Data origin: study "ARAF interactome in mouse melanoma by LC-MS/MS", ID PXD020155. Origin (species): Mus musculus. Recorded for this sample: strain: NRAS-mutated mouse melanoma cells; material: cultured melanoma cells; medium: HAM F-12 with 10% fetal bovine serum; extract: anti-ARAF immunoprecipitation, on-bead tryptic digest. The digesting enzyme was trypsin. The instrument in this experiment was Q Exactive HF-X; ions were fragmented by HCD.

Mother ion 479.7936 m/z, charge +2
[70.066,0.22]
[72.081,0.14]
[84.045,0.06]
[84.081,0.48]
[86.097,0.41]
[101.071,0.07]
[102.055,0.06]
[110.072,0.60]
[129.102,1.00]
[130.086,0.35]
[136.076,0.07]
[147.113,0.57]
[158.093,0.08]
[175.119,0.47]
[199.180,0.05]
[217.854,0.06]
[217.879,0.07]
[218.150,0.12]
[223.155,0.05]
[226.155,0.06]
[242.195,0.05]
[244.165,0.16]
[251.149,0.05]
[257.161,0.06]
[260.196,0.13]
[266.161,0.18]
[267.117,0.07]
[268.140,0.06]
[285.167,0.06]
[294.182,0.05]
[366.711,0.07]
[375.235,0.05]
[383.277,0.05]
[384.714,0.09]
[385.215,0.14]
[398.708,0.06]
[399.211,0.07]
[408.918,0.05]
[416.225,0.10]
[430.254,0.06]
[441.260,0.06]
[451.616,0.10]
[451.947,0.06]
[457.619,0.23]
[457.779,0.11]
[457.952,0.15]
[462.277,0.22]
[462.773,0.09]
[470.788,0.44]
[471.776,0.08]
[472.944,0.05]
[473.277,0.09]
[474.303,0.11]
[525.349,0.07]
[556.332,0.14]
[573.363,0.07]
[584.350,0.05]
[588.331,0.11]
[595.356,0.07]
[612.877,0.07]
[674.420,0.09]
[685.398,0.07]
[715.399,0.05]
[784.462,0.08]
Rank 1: QRTVVTVR
ID confidence: 99%
Modifications: none | Chemical formula: C40H75N15O12 | Precursor mass error: +0.7 ppm | Matched intensity: 20%
Assignments: 175.119 is y1 +R | 375.235 is y3 +TV | 474.303 is y4 +V | 674.420 is y6 +TV | 285.167 is b2 +QR | 584.350 is b5 +TVV | 685.398 is b6 +T | 784.462 is b7 +V | 158.093 is y1-NH3 | 257.161 is y2-NH3 | 268.140 is b2-NH3 | 101.071 is a1 | 470.788 is precursor-H2O++ | 72.081 is V immonium | 84.045 is Q-NH3 immonium